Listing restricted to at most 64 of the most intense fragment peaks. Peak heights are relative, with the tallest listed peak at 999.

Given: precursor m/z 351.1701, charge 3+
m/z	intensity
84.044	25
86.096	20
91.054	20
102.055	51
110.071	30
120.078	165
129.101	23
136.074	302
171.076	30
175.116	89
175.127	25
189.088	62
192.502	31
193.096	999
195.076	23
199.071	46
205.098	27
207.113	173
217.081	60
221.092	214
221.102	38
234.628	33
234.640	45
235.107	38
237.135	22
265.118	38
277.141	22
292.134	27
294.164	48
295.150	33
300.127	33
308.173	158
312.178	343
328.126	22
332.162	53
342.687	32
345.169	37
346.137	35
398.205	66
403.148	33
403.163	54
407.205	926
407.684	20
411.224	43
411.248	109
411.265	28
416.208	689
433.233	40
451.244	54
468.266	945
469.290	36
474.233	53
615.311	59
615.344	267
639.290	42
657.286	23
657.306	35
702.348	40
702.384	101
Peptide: GYESFGVHR, very strong, 99%
Elemental formula: C47H66N14O14
Calculated mass: 1050.4883 Da
Precursor mass error: +0.2 ppm
Matched intensity: 84%
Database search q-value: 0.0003
Protein's organism: Homo sapiens
Measured neutral mass: 1050.488 Da
Order not shown by the fragments: E3-S4
Fragment annotation: {"E-H2O immonium": 84.044, "E immonium": 102.055, "H immonium": 110.071, "F immonium": 120.078, "Y immonium": 136.074, "y1+": 175.116, "internal ES-CO": 189.088, "a2+": 193.096, "internal ES-H2O": 199.071, "internal FG": 205.098, "internal SF-CO": 207.113, "internal ES": 217.081, "b2+": 221.092, "y4++": 234.640, "internal SF": 235.107, "internal VH": 237.135, "y2-NH3+": 295.150, "y5++": 308.173, "y2+": 312.178, "y8+++": 332.162, "y6-H2O++": 342.687, "prec-H2O+++": 345.169, "y7-H2O++": 407.205, "y3+": 411.248, "y7++": 416.208, "y4-NH3+": 451.244, "y4+": 468.266, "y5+": 615.344}

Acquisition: Sampled organism(s): Homo sapiens. Tryptic digest of 4 µg cell lysate injected directly on a 2 m, 100 µm i.d. monolithic silica C18 capillary column; 8 h gradient at 500 nL/min; TripleTOF 5600; UniProt search, 1% FDR. Proteins were cut into peptides with trypsin. What were the spectra measured on? TripleTOF 5600.